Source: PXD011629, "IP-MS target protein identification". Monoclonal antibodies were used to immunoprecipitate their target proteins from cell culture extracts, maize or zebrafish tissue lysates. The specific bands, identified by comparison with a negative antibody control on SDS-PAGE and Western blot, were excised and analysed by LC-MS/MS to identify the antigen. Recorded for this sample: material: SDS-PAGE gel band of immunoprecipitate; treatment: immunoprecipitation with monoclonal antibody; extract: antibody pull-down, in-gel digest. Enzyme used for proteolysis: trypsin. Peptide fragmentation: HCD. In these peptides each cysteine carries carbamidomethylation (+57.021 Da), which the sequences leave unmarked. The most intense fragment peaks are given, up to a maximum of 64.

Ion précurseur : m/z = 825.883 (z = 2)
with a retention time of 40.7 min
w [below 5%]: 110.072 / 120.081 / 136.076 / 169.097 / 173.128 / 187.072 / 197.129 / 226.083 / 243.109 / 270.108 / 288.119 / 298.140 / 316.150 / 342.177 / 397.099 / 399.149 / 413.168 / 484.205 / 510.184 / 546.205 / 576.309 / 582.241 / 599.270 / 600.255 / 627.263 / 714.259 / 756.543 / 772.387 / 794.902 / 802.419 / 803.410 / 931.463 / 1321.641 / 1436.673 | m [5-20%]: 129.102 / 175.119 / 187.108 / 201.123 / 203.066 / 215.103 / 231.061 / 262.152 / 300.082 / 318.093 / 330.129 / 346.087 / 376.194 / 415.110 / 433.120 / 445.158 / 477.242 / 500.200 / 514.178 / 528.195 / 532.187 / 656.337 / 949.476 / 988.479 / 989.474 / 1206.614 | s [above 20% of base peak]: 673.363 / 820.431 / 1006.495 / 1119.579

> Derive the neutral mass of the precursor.
A neutral mass of 1649.751 Da follows from (m/z − 1.00728) × 2.

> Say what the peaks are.
mz,ion
175.119,y1
262.152,y2
376.194,y3
477.242,y4
576.309,y5
673.363,y6
820.431,y7
949.476,y8
1006.495,y9
1119.579,y10
1206.614,y11
1321.641,y12
1436.673,y13
215.103,b2
330.129,b3
445.158,b4
532.187,b5
656.337,y6-17
802.419,y7-18
803.410,y7-17
931.463,y8-18
988.479,y9-18
989.474,y9-17
514.178,b5-18
627.263,b6-18
187.108,a2
173.128,int SL-28
187.072,int GE
197.129,int PV
201.123,int SL
203.066,int DS
231.061,int DD
298.140,int DSL-18
300.082,int DDS-18
316.150,int DSL
318.093,int DDS
346.087,int DDD
433.120,int DDDS
120.081,imm(F)

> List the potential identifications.
1. VDDDSLGEFPVTNSR | almost certain

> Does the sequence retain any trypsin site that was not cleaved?
None.

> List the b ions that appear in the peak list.
b2, b3, b4 and b5.

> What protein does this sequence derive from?
Zinc finger protein ubi-d4 (DPF2, Q92785, Homo sapiens), residues 138 to 152.

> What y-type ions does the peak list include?
y1, y2, y3, y4, y5, y6, y7, y8, y9, y10, y11, y12 and y13.